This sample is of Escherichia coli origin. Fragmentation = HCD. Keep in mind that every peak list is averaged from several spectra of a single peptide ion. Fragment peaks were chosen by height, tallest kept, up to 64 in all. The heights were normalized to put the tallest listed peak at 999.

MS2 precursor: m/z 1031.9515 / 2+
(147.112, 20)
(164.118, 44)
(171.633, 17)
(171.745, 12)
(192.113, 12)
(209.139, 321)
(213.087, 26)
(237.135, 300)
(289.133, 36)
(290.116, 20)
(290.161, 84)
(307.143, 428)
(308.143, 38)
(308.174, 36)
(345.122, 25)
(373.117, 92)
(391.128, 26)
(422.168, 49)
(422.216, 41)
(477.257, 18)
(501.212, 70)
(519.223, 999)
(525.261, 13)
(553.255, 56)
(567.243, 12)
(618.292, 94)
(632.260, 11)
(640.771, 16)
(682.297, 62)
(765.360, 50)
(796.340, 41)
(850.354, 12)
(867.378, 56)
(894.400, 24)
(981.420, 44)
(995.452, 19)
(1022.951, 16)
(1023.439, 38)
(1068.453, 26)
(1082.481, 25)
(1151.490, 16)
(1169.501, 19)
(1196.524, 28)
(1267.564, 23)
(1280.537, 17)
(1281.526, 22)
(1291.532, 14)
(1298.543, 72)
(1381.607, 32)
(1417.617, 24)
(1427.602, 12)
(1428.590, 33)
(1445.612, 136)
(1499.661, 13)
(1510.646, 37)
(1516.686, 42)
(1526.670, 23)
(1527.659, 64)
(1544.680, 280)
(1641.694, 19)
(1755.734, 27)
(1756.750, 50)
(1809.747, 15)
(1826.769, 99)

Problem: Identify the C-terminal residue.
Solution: Lysine, K.

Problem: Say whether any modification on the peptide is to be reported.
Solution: Yes. On the peptide: carbamidomethylation on C17.

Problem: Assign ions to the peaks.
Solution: 147.11 is y1 | 209.14 is a2 | 213.09 is int PD | 237.14 is b2 | 289.13 is y2-H2O | 290.12 is y2-NH3 | 290.16 is b3-H2O | 307.14 is y2 | 308.14 is y2 iso1 | 308.17 is b3 | 373.12 is int PDC(cam) | 422.17 is y3 | 422.22 is b4 | 501.21 is y4-H2O | 519.22 is y4 | 525.26 is a5 | 553.26 is b5 | 618.29 is y5 | 640.77 is b12-H2O^2 | 682.30 is b6 | 765.36 is y6 | 796.34 is b7 | 850.35 is b8-NH3 | 867.38 is b8 | 894.40 is y7 | 981.42 is b9 | 995.45 is y8 | 1022.95 is p-H2O^2 | 1023.44 is p-NH3^2 | 1068.45 is b10 | 1082.48 is y9 | 1151.49 is b11-H2O | 1169.50 is b11 | 1196.52 is y10 | 1267.56 is y11 | 1280.54 is b12-H2O | 1281.53 is b12-NH3 | 1298.54 is b12 | 1381.61 is y12 | 1417.62 is a13 | 1427.60 is b13-H2O | 1428.59 is b13-NH3 | 1445.61 is b13 | 1510.65 is y13 | 1516.69 is a14 | 1526.67 is b14-H2O | 1527.66 is b14-NH3 | 1544.68 is b14 | 1755.73 is y15 | 1756.75 is b16 | 1809.75 is y16-NH3 | 1826.77 is y16

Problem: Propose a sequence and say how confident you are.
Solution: HVANMENANSTEFVPDC(cam)K
Confidence: very strong
Runners-up: -

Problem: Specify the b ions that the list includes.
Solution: b2, b3, b4, b5, b6, b7, b8, b9, b10, b11, b12, b13, b14 and b16.

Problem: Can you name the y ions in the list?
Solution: y1, y2, y3, y4, y5, y6, y7, y8, y9, y10, y11, y12, y13, y15 and y16.